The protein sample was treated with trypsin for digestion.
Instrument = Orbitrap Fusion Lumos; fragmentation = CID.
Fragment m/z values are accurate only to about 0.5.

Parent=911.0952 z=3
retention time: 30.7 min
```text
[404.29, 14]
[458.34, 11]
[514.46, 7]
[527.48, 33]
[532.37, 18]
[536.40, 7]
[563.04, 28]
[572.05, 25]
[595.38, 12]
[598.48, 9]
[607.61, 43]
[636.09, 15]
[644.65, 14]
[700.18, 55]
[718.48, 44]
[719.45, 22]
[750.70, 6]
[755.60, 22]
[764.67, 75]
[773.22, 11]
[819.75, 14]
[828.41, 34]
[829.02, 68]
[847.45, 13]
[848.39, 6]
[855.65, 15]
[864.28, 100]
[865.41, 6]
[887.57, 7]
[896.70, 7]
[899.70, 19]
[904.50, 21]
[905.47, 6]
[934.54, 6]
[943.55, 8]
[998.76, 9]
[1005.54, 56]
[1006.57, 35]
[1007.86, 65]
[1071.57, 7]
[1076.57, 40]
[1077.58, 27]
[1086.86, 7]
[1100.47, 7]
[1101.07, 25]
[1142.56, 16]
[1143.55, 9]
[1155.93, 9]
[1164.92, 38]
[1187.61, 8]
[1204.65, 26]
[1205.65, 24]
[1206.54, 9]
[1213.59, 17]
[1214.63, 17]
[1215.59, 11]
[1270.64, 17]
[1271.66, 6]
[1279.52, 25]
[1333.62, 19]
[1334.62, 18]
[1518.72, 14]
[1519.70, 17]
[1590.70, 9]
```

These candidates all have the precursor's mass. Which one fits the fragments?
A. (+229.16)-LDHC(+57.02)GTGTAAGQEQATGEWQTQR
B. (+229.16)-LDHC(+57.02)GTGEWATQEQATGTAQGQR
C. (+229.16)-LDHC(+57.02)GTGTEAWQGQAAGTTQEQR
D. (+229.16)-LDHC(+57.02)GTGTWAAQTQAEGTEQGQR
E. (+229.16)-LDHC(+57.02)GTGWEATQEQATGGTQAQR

(A)
Matched b and y ion counts: 29 for A, 7 for B, 11 for C, 13 for D and 6 for E.

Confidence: confident, 99%
Assignments: 404.29 is y3 +TQR; 532.37 is y4 +Q; 718.48 is y5 +W; 847.45 is y6 +E; 904.50 is y7 +G; 1005.54 is y8 +T; 1076.57 is y9 +A; 1204.65 is y10 +Q; 1333.62 is y11 +E; 1518.72 is y13 +GQ; 458.34 is b2 +(+229.16)-LD; 595.38 is b3 +H; 1071.57 is b8; 536.40 is b8²⁺; 1142.56 is b9 +A; 572.05 is b9²⁺; 1213.59 is b10 +A; 607.61 is b10²⁺; 1270.64 is b11 +G; 636.09 is b11²⁺; 700.18 is b12²⁺ +Q; 764.67 is b13²⁺ +E; 828.41 is b14²⁺ +Q; 864.28 is b15²⁺ +A; 1007.86 is b18²⁺ +TGE; 1100.47 is b19²⁺ +W; 1164.92 is b20²⁺ +Q; 1279.52 is b22²⁺ +TQ; 514.46 is y4-H2O; 887.57 is y7-NH3; 1187.61 is y10-NH3; 998.76 is b18-H2O²⁺; 755.60 is b13-H2O²⁺ or b4; 719.45 is y5+i; 848.39 is y6+i; 905.47 is y7+i; 1006.57 is y8+i; 1077.58 is y9+i; 1143.55 is b9+i; 1205.65 is y10+i; 1271.66 is b11+i; 1334.62 is y11+i